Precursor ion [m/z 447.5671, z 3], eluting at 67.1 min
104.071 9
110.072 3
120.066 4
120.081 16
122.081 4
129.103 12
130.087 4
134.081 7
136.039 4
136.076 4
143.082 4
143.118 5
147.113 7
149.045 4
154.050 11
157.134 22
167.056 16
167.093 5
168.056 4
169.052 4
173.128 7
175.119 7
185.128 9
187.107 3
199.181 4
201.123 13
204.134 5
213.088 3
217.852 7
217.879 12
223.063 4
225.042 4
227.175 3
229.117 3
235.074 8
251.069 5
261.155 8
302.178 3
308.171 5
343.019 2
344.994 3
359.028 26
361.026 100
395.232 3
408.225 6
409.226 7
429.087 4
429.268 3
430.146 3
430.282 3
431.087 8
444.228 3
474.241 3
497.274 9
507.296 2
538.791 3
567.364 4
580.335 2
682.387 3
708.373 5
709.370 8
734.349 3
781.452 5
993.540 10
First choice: ISM(+15.99)PDVDLH(+57.02)LK (long shot, 35%)
Precursor neutral mass: 1339.679 Da
Marked peaks:
104.071 9 unknown
110.072 3 immonium H
120.066 4 unknown
120.081 16 unknown
122.081 4 unknown
129.103 12 y1-H2O
130.087 4 y1-NH3
134.081 7 unknown
136.039 4 unknown
136.076 4 unknown
143.082 4 unknown
143.118 5 unknown
147.113 7 y1
149.045 4 unknown
154.050 11 unknown
157.134 22 unknown
167.056 16 unknown
167.093 5 unknown
168.056 4 unknown
169.052 4 unknown
173.128 7 a2
175.119 7 unknown
185.128 9 unknown
187.107 3 unknown
199.181 4 unknown
201.123 13 b2
204.134 5 unknown
213.088 3 unknown
217.852 7 unknown
217.879 12 unknown
223.063 4 unknown
225.042 4 unknown
227.175 3 unknown
229.117 3 unknown
235.074 8 unknown
251.069 5 unknown
261.155 8 unknown
302.178 3 unknown
308.171 5 unknown
343.019 2 unknown
344.994 3 unknown
359.028 26 unknown
361.026 100 unknown
395.232 3 unknown
408.225 6 unknown
409.226 7 unknown
429.087 4 unknown
429.268 3 unknown
430.146 3 unknown
430.282 3 unknown
431.087 8 unknown
444.228 3 unknown
474.241 3 unknown
497.274 9 y8 2+
507.296 2 unknown
538.791 3 unknown
567.364 4 y4
580.335 2 unknown
682.387 3 y5
708.373 5 unknown
709.370 8 unknown
734.349 3 unknown
781.452 5 y6
993.540 10 y8

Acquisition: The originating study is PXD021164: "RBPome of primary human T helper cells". The origin of the sample is Homo sapiens. enzyme=trypsin. Instrument: Q Exactive HF (fragmentation by HCD).